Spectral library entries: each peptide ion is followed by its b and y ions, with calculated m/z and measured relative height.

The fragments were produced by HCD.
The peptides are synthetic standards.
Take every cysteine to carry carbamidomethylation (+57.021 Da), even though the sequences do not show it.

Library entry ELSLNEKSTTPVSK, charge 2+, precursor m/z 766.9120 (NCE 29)
peak 147.1128 / 2100 = y1
peak 234.1448 / 10000 = y2
peak 243.1339 / 2600 = b2
peak 330.1660 / 2700 = b3
peak 333.2133 / 500 = y3
peak 430.2660 / 9399 = y4
peak 531.3137 / 600 = y5
peak 545.7906 / 1500 = y10^2+
peak 557.2930 / 300 = b5
peak 602.3326 / 1600 = y11^2+
peak 632.3614 / 1000 = y6
peak 645.8486 / 5698 = y12^2+
peak 686.3356 / 1100 = b6
peak 702.3907 / 1500 = y13^2+
peak 719.3934 / 4199 = y7
peak 847.4883 / 2800 = y8
peak 976.5309 / 2400 = y9
peak 1002.5102 / 400 = b9
peak 1090.5739 / 3799 = y10
peak 1103.5579 / 1700 = b10
peak 1203.6580 / 600 = y11
peak 1290.6899 / 1300 = y12
peak 1299.6791 / 1200 = b12

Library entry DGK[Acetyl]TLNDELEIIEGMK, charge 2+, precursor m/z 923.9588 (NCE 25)
peak 147.1128 / 600 = y1
peak 335.1747 / 2700 = y3
peak 343.1612 / 8999 = b3
peak 444.2089 / 4299 = b4
peak 464.2173 / 3401 = y4
peak 557.2930 / 1400 = b5
peak 577.3014 / 3601 = y5
peak 671.3359 / 400 = b6
peak 690.3855 / 2000 = y6
peak 752.8818 / 300 = y13^2+
peak 819.4280 / 2400 = y7
peak 837.9346 / 1899 = y14^2+
peak 932.5121 / 2500 = y8
peak 1061.5547 / 2100 = y9
peak 1157.5321 / 1400 = b10
peak 1176.5817 / 4500 = y10
peak 1270.6161 / 500 = b11
peak 1290.6246 / 10000 = y11
peak 1403.7086 / 5801 = y12
peak 1504.7563 / 9199 = y13

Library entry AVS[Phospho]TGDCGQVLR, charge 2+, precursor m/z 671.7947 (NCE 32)
peak 171.1128 / 1899 = b2
peak 175.1190 / 4299 = y1
peak 288.2030 / 2600 = y2
peak 338.1112 / 900 = b3
peak 387.2714 / 2400 = y3
peak 515.3300 / 800 = y4
peak 572.3515 / 4099 = y5
peak 732.3821 / 6802 = y6
peak 847.4091 / 4700 = y7
peak 904.4305 / 10000 = y8
peak 1005.4782 / 3201 = y9
peak 1172.4766 / 1400 = y10

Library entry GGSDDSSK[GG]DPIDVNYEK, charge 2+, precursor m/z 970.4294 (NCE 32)
peak 147.1128 / 800 = y1
peak 276.1554 / 1300 = y2
peak 317.1092 / 800 = b4
peak 432.1361 / 600 = b5
peak 439.2187 / 1600 = y3
peak 553.2617 / 3401 = y4
peak 652.3301 / 3000 = y5
peak 767.3570 / 3201 = y6
peak 848.3381 / 800 = b8
peak 913.4080 / 1100 = y15^2+
peak 963.3650 / 2500 = b9
peak 977.4938 / 10000 = y8
peak 1092.5208 / 3799 = y9
peak 1334.6587 / 600 = y10
peak 1421.6907 / 700 = y11
peak 1508.7228 / 700 = y12

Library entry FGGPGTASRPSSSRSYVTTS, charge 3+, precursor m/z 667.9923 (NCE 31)
peak 106.0499 / 700 = y1
peak 205.0972 / 2600 = b2
peak 207.0975 / 2100 = y2
peak 262.1186 / 1600 = b3
peak 308.1452 / 300 = y3
peak 416.1928 / 200 = b5
peak 570.2770 / 100 = y5
peak 664.3337 / 200 = y12^2+
peak 707.8497 / 1300 = y13^2+
peak 743.3682 / 3401 = y14^2+
peak 793.8921 / 2900 = y15^2+
peak 798.3817 / 500 = b16^2+
peak 813.4101 / 800 = y7
peak 822.4028 / 6099 = y16^2+
peak 831.4108 / 300 = b9
peak 847.9159 / 1200 = b17^2+
peak 870.9292 / 4299 = y17^2+
peak 898.4398 / 1801 = b18^2+
peak 899.4399 / 5698 = y18^2+
peak 900.4421 / 1500 = y8
peak 927.9507 / 10000 = y19^2+
peak 928.4636 / 10000 = b10
peak 948.9636 / 400 = b19^2+
peak 1171.5590 / 400 = y11

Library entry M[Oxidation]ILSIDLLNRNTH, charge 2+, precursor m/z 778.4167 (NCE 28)
peak 156.0768 / 5713 = y1
peak 257.1244 / 1428 = y2
peak 261.1267 / 9287 = b2
peak 374.2108 / 10000 = b3
peak 461.2428 / 2142 = b4
peak 527.2685 / 1428 = y4
peak 591.8149 / 2142 = y10^2+
peak 641.3114 / 2856 = y5
peak 648.3569 / 5713 = y11^2+
peak 689.3538 / 2142 = b6
peak 754.3954 / 3572 = y6
peak 867.4796 / 3572 = y7
peak 982.5065 / 8569 = y8
peak 1095.5906 / 3572 = y9
peak 1182.6226 / 9287 = y10
peak 1295.7067 / 6431 = y11
peak 1400.7566 / 2142 = b12

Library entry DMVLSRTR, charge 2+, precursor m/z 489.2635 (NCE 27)
peak 175.1190 / 800 = y1
peak 247.0747 / 1801 = b2
peak 276.1666 / 300 = y2
peak 316.6956 / 300 = y5^2+
peak 346.1431 / 1100 = b3
peak 366.2298 / 700 = y6^2+
peak 431.7500 / 10000 = y7^2+
peak 519.2997 / 500 = y4
peak 632.3839 / 900 = y5
peak 702.3604 / 300 = b6
peak 731.4523 / 400 = y6
peak 803.4080 / 400 = b7

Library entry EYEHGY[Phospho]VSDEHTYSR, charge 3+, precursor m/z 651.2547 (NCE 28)
peak 175.1190 / 1300 = y1
peak 262.1510 / 1000 = y2
peak 293.1132 / 1300 = b2
peak 332.1641 / 6499 = y5^2+
peak 396.6854 / 4900 = y6^2+
peak 425.2143 / 1300 = y3
peak 497.7149 / 1600 = y8^2+
peak 526.2620 / 10000 = y4
peak 547.2491 / 1500 = y9^2+
peak 663.3209 / 1899 = y5
peak 697.2747 / 8301 = y11^2+
peak 765.8041 / 5898 = y12^2+
peak 830.3254 / 1200 = y13^2+
peak 1160.3932 / 1700 = b9

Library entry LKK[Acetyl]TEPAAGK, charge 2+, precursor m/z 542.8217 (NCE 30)
peak 147.1128 / 1100 = y1
peak 204.1343 / 2500 = y2
peak 242.1863 / 3101 = b2
peak 275.1714 / 1100 = y3
peak 346.2085 / 200 = y4
peak 370.2211 / 100 = b6^2+
peak 405.7396 / 200 = b7^2+
peak 412.2918 / 2800 = b3
peak 422.2322 / 900 = y8^2+
peak 443.2613 / 4600 = y5
peak 469.7689 / 100 = b9^2+
peak 486.2797 / 7202 = y9^2+
peak 513.3395 / 300 = b4
peak 572.3038 / 1000 = y6
peak 642.3821 / 1100 = b5
peak 673.3515 / 5000 = y7
peak 810.4720 / 500 = b7
peak 843.4570 / 10000 = y8
peak 881.5091 / 1000 = b8
peak 938.5306 / 500 = b9
peak 971.5520 / 200 = y9

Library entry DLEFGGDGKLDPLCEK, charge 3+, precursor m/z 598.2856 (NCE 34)
peak 147.1128 / 1801 = y1
peak 229.1183 / 5298 = b2
peak 276.1554 / 1000 = y2
peak 323.6651 / 500 = y5^2+
peak 358.1609 / 1700 = b3
peak 381.1786 / 100 = y6^2+
peak 436.1860 / 3101 = y3
peak 501.7681 / 300 = y8^2+
peak 530.2788 / 1100 = y9^2+
peak 549.2701 / 600 = y4
peak 562.2507 / 400 = b5
peak 587.7922 / 500 = y10^2+
peak 616.3030 / 800 = y11^2+
peak 644.8137 / 3799 = y12^2+
peak 646.3229 / 10000 = y5
peak 718.3480 / 3301 = y13^2+
peak 761.3498 / 1500 = y6
peak 782.8692 / 1400 = y14^2+
peak 874.4339 / 2000 = y7
peak 919.4156 / 800 = b9
peak 1002.5289 / 300 = y8
peak 1059.5503 / 700 = y9
peak 1174.5773 / 200 = y10
peak 1288.6201 / 500 = y12

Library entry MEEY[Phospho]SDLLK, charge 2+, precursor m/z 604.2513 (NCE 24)
peak 147.1128 / 2100 = y1
peak 260.1969 / 1300 = y2
peak 261.0904 / 6699 = b2
peak 373.2809 / 700 = y3
peak 390.1329 / 700 = b3
peak 474.2097 / 1300 = y7^2+
peak 538.7310 / 1801 = y8^2+
peak 575.3399 / 500 = y5
peak 818.3696 / 2600 = y6
peak 947.4122 / 10000 = y7
peak 1076.4547 / 2300 = y8

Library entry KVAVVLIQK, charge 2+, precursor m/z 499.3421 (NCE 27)
peak 147.1128 / 1000 = y1
peak 228.1707 / 1200 = b2
peak 275.1714 / 1000 = y2
peak 299.2078 / 400 = b3
peak 362.2600 / 100 = b7^2+
peak 388.2554 / 700 = y3
peak 398.2762 / 600 = b4
peak 497.3446 / 600 = b5
peak 501.3395 / 1000 = y4
peak 600.4079 / 1700 = y5
peak 610.4286 / 1100 = b6
peak 699.4763 / 1400 = y6
peak 723.5127 / 1300 = b7
peak 770.5134 / 10000 = y7
peak 851.5713 / 800 = b8
peak 869.5818 / 4600 = y8